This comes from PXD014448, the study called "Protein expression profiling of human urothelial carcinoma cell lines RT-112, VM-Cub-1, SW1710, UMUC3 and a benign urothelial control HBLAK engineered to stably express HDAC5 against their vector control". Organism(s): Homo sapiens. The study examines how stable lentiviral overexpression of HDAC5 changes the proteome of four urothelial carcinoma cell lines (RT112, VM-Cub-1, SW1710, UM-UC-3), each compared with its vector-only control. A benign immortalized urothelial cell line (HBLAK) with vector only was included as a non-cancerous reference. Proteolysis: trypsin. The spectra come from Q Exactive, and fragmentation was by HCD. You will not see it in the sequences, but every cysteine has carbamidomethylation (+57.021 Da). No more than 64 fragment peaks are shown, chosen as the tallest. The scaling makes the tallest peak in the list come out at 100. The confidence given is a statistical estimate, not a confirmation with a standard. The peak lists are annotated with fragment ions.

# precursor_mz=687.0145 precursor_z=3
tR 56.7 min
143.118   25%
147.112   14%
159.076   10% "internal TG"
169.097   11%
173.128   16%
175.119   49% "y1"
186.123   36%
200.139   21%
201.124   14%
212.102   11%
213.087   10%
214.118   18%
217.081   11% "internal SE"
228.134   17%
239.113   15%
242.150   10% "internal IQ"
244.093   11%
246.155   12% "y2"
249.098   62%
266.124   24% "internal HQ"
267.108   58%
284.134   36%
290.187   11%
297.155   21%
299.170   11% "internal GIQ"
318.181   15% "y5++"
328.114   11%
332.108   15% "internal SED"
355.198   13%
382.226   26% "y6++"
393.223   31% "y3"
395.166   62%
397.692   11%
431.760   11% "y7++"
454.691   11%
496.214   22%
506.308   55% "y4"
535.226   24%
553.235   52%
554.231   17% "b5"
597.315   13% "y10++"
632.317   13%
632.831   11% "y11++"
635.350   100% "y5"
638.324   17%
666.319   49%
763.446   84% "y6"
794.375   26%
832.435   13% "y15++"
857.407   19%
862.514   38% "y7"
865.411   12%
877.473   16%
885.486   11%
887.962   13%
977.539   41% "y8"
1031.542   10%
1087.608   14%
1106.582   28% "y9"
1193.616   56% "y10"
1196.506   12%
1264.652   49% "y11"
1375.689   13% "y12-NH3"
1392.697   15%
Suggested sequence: [+43.0058]-SHQTGIQASEDVKEIFAR
Probability correct: 80%
Precursor neutral mass: 2058.022 Da